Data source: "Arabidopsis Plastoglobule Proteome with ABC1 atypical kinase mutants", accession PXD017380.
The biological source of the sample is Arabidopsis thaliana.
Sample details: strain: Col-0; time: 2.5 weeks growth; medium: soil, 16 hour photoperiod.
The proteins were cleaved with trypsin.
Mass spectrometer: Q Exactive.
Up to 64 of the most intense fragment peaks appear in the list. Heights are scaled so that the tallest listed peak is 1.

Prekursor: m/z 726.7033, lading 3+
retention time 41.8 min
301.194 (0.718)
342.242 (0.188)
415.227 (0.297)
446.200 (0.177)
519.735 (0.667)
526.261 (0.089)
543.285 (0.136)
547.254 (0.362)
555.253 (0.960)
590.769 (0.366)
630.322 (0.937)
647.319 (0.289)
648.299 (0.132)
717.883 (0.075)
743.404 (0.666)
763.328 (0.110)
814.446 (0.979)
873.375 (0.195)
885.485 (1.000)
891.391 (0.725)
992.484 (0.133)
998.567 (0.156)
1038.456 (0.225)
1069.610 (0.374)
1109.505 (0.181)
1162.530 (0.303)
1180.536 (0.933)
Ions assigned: 415.227 [y4]; 526.261 [y5-NH3]; 543.285 [y5]; 547.254 [b5]; 630.322 [y6]; 648.299 [b6]; 743.404 [y7]; 763.328 [b7]; 814.446 [y8]; 873.375 [b8-H2O]; 885.485 [y9]; 891.391 [b8]; 998.567 [y10]; 1038.456 [b9]; 1069.610 [y11]; 1109.505 [b10]; 1162.530 [b11-H2O]; 1180.536 [b11]
Hits:
#1 M(ox)ATNLTDQFAALAALSQNPGK (confident)
PTMs: oxidation on M1
Chemical formula: C93H152N26O32S
Calculated monoisotopic mass: 2177.0787 Da
Error: +4.3 ppm
Explained intensity: 69%
Neutral mass: 2177.088 Da
Residues whose order the peaks leave open: M1-L5, N18-K21